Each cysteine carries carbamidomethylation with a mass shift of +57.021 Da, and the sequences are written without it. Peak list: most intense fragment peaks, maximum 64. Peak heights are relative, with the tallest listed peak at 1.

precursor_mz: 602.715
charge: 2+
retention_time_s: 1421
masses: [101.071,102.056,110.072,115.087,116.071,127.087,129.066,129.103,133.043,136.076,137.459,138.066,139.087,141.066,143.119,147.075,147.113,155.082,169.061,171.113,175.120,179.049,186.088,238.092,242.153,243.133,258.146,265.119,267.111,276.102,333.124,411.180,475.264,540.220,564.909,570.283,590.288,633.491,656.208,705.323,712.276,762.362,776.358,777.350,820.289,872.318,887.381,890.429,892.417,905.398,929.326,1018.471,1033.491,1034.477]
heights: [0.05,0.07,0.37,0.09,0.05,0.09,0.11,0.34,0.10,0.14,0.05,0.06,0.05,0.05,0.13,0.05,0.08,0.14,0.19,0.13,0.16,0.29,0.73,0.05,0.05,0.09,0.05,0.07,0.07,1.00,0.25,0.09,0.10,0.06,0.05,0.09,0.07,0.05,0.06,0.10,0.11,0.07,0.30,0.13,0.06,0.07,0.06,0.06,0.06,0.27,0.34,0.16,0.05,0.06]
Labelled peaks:
179.049,y1
276.102,y2
333.124,y3
411.180,b3
540.220,b4
712.276,b6
872.318,b7
929.326,b8
102.056,immonium E
110.072,immonium H
133.043,immonium C(cam)
Peptide candidates:
  LCHEGDCGPC (confidence 0.99)
Share of listed intensity explained: 36%
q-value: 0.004
From protein: Transcriptional repressor NF-X1 (NFX1, Q12986)
Organism: Homo sapiens
Observed mass: 1203.415 Da
Specificity: one end was not made by the enzyme

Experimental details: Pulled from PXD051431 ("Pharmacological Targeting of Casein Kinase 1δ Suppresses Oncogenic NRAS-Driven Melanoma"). In terms of species, the sample is from Homo sapiens. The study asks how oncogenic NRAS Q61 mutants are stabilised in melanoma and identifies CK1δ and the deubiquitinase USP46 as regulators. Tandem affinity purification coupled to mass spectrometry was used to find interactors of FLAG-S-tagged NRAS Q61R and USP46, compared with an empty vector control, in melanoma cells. Conditions of this sample: strain: SK-MEL-103; material: cells; treatment: bait: empty vector (FLAG-S); extract: tandem affinity purification (anti-FLAG then S-protein). The digesting enzyme was trypsin. Spectra were acquired by HCD fragmentation; the instrument was Q Exactive.